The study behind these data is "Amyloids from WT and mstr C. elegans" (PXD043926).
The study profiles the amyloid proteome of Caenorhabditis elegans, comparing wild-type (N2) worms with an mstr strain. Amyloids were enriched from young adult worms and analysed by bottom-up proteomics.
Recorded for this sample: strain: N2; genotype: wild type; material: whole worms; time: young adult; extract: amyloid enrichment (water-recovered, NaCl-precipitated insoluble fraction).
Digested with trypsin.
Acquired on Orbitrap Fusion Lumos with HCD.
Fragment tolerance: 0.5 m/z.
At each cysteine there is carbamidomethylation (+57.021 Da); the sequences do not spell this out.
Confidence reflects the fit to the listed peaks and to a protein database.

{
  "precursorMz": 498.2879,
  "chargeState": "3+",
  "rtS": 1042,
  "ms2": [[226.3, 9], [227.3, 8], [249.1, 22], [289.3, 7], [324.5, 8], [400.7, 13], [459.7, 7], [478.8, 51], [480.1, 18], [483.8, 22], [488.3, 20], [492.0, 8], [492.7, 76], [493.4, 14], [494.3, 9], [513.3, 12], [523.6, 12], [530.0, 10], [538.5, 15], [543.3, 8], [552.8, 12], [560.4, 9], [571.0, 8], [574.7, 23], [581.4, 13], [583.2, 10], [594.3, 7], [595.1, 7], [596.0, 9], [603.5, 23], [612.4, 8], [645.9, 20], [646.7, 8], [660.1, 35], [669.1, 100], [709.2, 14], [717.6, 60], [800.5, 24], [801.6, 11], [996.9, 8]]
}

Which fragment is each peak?
b4²⁺ at 249.1, y6²⁺ at 400.7, b8²⁺ at 459.7, precursor-H2O³⁺ at 492.7, b9²⁺ at 552.8, b5 at 594.3, b10²⁺ at 603.5, b11²⁺ at 660.1, y11²⁺ at 669.1, y6 at 800.5, y6 isotope at 801.6

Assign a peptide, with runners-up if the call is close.
RPSRPVPQWTLR
Probability correct: 99%

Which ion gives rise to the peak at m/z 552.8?
m/z 552.8 corresponds to b9²⁺, i.e. the first 9 residues (RPSRPVPQW), charge 2+.